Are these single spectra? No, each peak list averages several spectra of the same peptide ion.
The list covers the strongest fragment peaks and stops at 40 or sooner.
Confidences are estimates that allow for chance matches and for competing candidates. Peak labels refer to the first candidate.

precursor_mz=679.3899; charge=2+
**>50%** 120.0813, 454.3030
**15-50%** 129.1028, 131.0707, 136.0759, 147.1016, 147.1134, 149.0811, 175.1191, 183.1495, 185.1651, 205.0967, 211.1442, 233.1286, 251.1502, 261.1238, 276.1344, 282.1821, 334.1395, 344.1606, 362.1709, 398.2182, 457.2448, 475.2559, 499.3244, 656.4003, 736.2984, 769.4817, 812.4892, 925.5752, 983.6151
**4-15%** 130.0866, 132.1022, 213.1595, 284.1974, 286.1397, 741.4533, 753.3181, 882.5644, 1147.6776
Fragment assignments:
* 120.0813 = Imm-F
* 129.1028 = y1-H2O
* 130.0866 = y1-NH3
* 147.1134 = y1
* 205.0967 = b2
* 282.1821 = int PAL
* 284.1974 = int VIA
* 286.1397 = int GEV
* 334.1395 = b3
* 499.3244 = y5
* 741.4533 = y7
* 812.4892 = y8
* 925.5752 = y9
Best candidate: FGEVIALEPALAK
Assignment confidence: very strong
Modifications: none | Theoretical neutral mass: 1356.7653 Da | Cleavages seen: 7 of 12

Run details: The sample was taken from Escherichia coli. Note that fragmentation was by HCD.